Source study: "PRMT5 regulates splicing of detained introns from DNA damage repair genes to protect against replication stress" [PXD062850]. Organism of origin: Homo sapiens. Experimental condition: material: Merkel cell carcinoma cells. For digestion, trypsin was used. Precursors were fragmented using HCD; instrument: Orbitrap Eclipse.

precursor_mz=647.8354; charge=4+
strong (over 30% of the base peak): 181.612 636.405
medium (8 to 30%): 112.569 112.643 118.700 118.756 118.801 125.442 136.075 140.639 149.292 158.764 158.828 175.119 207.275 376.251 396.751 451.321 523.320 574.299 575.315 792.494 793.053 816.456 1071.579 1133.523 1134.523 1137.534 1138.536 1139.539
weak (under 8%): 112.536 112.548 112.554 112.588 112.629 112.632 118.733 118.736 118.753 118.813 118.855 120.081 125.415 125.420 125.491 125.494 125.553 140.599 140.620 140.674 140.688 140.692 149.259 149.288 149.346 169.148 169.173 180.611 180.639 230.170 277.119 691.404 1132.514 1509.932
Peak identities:
- 120.081: imm F
- 136.075: imm Y
- 175.119: y_1
- 376.251: b_1
- 523.320: b_2
- 575.315: y_5
- 636.405: b_3
- 792.494: b_5
- 816.456: y_7
- 1071.579: y_10
Sequence: (+304.21)-AFLVGMYGQMDPSAQISEALR, probability 0.90
Matched intensity: 24%
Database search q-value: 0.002
Taxon: Homo sapiens
Stretches of unproven order: V4-G5, M6-D11, P12-A14, Q15-I16, S17-L20